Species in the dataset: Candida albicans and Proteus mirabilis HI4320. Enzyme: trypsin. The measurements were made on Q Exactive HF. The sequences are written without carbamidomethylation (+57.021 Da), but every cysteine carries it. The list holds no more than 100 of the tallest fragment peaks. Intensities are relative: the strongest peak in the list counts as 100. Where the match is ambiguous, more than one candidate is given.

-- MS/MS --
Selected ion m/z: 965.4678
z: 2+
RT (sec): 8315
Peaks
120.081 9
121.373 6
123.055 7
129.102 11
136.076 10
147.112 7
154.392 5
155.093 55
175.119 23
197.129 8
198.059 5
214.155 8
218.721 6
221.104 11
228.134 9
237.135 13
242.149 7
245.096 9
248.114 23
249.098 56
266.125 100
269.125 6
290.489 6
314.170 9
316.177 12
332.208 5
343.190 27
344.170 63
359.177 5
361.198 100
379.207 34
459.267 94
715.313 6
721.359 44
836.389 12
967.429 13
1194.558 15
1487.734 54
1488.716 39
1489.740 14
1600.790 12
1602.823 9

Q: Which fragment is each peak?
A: 120.081 imm F, 175.119 y1, 214.155 int. QL-CO, 228.134 int. IN, 242.149 int. QL, 245.096 int. PM[Oxidation], 248.114 b2-H2O, 249.098 b2-NH3, 266.125 b2, 359.177 int. NIM, 361.198 b3-H2O, 379.207 b3, 459.267 y4, 721.359 y6, 836.389 y7, 967.429 y8, 1194.558 y10, 1487.734 y13-CH4SO

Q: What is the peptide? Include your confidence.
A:
* HQLPM[Oxidation]INIMDFDGNIR, 99%

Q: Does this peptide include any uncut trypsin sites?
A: Missed sites: 0.

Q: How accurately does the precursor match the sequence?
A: Taking 965.4691 as the calculated m/z, the error equals -1.4 ppm.

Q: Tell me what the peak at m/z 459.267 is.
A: Ion: y4. m/z: 459.267. Corresponds to the last 4 residues (GNIR), charge 1+.

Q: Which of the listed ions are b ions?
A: b2 and b3.